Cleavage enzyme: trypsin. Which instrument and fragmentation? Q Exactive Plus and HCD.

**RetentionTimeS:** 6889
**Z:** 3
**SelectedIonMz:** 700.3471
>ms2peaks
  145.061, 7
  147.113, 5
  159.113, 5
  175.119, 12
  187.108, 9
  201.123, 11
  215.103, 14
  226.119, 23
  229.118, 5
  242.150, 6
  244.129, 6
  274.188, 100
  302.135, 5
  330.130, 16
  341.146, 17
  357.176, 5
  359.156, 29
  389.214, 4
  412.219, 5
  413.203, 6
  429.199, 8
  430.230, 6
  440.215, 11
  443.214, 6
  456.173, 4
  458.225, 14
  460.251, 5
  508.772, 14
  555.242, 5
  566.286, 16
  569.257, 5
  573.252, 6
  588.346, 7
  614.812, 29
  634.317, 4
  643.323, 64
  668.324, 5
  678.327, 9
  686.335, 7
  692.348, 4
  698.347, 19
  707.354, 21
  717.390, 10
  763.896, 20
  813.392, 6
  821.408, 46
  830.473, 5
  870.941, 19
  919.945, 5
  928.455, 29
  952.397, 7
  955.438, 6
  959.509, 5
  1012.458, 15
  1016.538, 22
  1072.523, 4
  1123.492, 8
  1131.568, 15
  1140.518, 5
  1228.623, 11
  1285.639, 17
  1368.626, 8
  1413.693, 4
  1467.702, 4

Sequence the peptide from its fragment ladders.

A precursor at m/z 700.3471 with charge 3+ means a neutral mass of 2098.019 Da.

y series, read from the C-terminus, beginning at water plus a proton (19.018):
y1 175.119: +156.101 = R
y2 274.188: +99.069 = V
y3 389.214: +115.026 = D
y4 460.251: +71.037 = A
y5 588.346: +128.095 = K
y6 717.390: +129.044 = E
y7 830.473: +113.083 = L/I
y8 959.509: +129.036 = E
y9 1016.538: +57.029 = G
y10 1131.568: +115.030 = possibly D
y11 1228.623: +97.055 = P
y12 1285.639: +57.016 = G
y13 1413.693: +128.054 = Q
Last y -> MH+ (whole peptide): 685.33 = a gap (residues unknown)

b-ion series, N-terminus onward, starting at 1.007 (a proton):
b2 145.061: +144.054 = a gap (could be G + S, in either order)
b3 244.129: +99.068 = V
b4 359.156: +115.027 = D
b5 458.225: +99.069 = V
b6 573.252: +115.027 = D
b7 686.335: +113.083 = L/I
b 1140.518: +454.183 = a gap (residues unknown)

The steps fix <gap 144.054>VDVDLQGP<gap 115.030>GELEKADVR, where a mass stands for residues that they leave open. Read L as L or I.

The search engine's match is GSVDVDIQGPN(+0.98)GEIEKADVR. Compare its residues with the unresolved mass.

Gap 144.054 -> GS (144.053)
Gap 115.030 -> N(+0.98) (115.027)
The whole peptide comes to 2098.018 Da, against 2098.019 measured.

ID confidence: confident
Identified fragments: b2+ at 145.061, internal SV-CO at 159.113, y1+ at 175.119, internal SV at 187.108, internal DI-CO at 201.123, internal VD at 215.103, b3-H2O+ at 226.119, internal DI at 229.118, internal IQ at 242.150, b3+ at 244.129, y2+ at 274.188, internal SVD at 302.135, internal DVD at 330.130, b4-H2O+ at 341.146, internal DIQ at 357.176, b4+ at 359.156, y3+ at 389.214, internal VDVD at 429.199, a5+ at 430.230, b5-H2O+ at 440.215, internal DVDI at 443.214, b5+ at 458.225, y4+ at 460.251, y9++ at 508.772, b6-H2O+ at 555.242, y10++ at 566.286, b6+ at 573.252, y5+ at 588.346, y11++ at 614.812, y12-H2O++ at 634.317, y12++ at 643.323, b7-H2O+ at 668.324, b7+ at 686.335, y13-H2O++ at 698.347, y13++ at 707.354, y6+ at 717.390, y14++ at 763.896, y15++ at 821.408, y7+ at 830.473, y16++ at 870.941, y17-NH3++ at 919.945, y17++ at 928.455, y8+ at 959.509, y9+ at 1016.538, b12-NH3+ at 1123.492, y10+ at 1131.568, b12+ at 1140.518, y11+ at 1228.623, y12+ at 1285.639, y13+ at 1413.693